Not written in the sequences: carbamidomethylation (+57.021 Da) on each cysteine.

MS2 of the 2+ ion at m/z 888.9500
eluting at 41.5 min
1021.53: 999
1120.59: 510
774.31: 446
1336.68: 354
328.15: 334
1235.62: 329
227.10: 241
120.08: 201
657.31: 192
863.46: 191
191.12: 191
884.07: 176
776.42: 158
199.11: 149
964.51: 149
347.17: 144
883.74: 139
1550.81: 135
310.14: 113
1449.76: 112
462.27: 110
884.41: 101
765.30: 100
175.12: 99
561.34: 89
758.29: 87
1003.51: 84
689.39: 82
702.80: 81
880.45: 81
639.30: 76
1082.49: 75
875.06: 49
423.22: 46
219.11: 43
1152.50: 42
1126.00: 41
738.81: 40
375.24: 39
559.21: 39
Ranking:
#1 PETLTDVGTSSQVSSLR: almost certain
Calculated monoisotopic mass: 1775.8901 Da
Mass error: -2.6 ppm
Intensity explained: 70%
Bonds covered: 14 of 16
Peak identities: 1021.53 is y10; 1120.59 is y11; 1336.68 is y13; 328.15 is b3; 1235.62 is y12; 227.10 is b2; 657.31 is b6; 863.46 is y8; 776.42 is y7; 199.11 is a2; 964.51 is y9; 1550.81 is y15; 310.14 is b3-H2O; 1449.76 is y14; 462.27 is y4; 175.12 is y1; 561.34 is y5; 1003.51 is y10-H2O; 689.39 is y6; 880.45 is p-NH3 2+; 639.30 is b6-H2O; 423.22 is b4-H2O; 375.24 is y3

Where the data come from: This sample is of Homo sapiens origin. Fragmentation technique: HCD.